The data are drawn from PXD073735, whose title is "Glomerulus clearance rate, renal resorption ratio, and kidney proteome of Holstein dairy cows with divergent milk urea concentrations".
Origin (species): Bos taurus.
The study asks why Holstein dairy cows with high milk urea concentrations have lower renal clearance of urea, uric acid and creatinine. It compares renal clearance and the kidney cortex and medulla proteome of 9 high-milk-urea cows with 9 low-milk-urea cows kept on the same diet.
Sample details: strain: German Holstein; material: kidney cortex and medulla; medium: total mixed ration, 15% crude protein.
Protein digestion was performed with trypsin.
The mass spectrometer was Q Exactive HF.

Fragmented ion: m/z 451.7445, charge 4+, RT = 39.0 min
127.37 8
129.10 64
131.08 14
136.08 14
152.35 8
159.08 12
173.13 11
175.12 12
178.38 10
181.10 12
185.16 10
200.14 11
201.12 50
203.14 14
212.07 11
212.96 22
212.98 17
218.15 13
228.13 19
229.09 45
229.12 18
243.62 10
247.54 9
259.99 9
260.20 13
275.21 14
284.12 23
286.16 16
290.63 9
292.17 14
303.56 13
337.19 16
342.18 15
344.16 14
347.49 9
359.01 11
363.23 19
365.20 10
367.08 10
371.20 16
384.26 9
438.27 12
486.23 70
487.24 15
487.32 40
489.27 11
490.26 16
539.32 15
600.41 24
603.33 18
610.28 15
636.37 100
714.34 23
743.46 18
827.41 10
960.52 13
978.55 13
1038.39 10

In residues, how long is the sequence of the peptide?
Its length is 15 residues.

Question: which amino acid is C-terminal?
Lysine (K)

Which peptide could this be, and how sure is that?
NKQDLDINNIPTYKK
ID confidence: near certain
Close rivals: nothing close

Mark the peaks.
129.10 (y1-H2O) | 136.08 (imm. Y) | 243.62 (b4^2+) | 275.21 (y2) | 342.18 (int(INN)) | 371.20 (b3) | 438.27 (y3) | 486.23 (b4) | 489.27 (y8^2+) | 490.26 (int(PTYK)) | 539.32 (y4) | 603.33 (y10^2+) | 636.37 (y5) | 714.34 (b6) | 960.52 (y8-NH3)

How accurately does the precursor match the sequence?
Compared with the calculated m/z (451.7454), the error amounts to -2.1 ppm.